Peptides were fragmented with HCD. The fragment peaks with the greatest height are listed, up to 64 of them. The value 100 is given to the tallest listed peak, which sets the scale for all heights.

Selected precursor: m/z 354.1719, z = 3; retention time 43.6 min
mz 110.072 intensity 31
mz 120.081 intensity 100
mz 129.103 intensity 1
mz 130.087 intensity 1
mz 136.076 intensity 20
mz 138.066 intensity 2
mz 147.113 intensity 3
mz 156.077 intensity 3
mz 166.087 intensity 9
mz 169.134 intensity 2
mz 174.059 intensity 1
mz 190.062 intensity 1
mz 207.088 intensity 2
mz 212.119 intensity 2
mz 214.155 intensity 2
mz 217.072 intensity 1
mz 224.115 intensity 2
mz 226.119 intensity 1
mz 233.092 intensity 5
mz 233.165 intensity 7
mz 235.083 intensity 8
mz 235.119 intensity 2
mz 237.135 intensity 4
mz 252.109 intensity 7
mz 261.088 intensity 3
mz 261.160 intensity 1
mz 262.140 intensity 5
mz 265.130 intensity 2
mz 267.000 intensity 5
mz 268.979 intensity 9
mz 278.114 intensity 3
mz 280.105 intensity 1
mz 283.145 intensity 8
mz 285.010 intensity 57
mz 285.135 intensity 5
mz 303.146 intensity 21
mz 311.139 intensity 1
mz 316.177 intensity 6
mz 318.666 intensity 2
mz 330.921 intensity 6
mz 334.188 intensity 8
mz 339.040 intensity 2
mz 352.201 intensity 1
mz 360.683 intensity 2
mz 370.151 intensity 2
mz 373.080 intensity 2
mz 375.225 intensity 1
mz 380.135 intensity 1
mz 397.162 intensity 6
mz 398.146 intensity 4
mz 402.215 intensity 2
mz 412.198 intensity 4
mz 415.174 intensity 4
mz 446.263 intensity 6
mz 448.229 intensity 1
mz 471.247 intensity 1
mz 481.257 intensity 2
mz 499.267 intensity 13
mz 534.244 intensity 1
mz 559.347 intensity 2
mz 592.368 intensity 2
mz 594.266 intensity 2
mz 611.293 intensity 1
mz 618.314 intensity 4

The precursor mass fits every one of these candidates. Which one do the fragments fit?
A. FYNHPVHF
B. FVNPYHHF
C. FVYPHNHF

Option A, FYNHPVHF.

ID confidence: firm
What each peak is:
166.087  y1
303.146  y2
402.215  y3
499.267  y4
318.666  y5^2
311.139  b2
285.135  y2-18
481.257  y4-18
283.145  a2
224.115  int NH-28
235.119  int HP
237.135  int VH
252.109  int NH
278.114  int YN
334.188  int HPV
415.174  int YNH
448.229  int NHPV
471.247  int HPVH
110.072  immonium H
120.081  immonium F
136.076  immonium Y